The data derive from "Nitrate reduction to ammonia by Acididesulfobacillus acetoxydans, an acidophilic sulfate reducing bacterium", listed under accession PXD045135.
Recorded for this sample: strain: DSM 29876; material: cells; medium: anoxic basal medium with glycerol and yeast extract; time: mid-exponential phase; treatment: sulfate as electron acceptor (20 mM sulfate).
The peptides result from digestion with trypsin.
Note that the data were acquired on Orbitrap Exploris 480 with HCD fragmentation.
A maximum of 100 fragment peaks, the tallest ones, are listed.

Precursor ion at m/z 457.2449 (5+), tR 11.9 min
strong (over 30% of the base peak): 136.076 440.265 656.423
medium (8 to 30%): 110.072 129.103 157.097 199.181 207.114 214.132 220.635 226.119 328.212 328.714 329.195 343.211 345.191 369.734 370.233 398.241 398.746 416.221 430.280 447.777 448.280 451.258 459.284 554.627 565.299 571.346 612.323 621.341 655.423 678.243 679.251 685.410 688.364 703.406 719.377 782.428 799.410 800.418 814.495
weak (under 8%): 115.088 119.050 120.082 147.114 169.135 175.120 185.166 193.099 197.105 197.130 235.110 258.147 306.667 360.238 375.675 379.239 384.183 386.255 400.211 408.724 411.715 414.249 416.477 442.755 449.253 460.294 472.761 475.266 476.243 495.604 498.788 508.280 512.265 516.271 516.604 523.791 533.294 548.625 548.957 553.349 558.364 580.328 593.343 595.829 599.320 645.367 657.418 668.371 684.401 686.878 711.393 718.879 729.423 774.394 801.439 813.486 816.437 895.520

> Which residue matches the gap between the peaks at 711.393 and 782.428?
Peak-to-peak difference 71.035; matches alanine (A), residue mass 71.037.

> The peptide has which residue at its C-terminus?
Lysine, i.e. K.

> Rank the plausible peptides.
1. RSTIYPQM[Oxidation]VGHTIAVHDGRK (prob. 99%)

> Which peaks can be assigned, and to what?
110.072 imm(H), 129.103 y1-H2O, 136.076 imm(Y), 147.114 y1, 220.635 b4-H2O++, 306.667 y5++, 343.211 y3-NH3, 345.191 b3, 360.238 y3, 440.265 b4-H2O, 475.266 y4, 498.788 y9++, 554.627 y15+++, 593.343 a5, 595.829 y11++, 612.323 y5, 621.341 b5, 645.367 y12++, 686.878 y13-CH4SO++, 711.393 y6, 718.879 y13++, 719.377 y13++ iso1, 774.394 y14-NH3++, 782.428 y7, 895.520 y8
Probable co-eluting peptide: VGTPVLAGAK (2+), giving 157.097 b2, 258.147 b3, 558.364 y6, 655.423 y7, 813.486 y9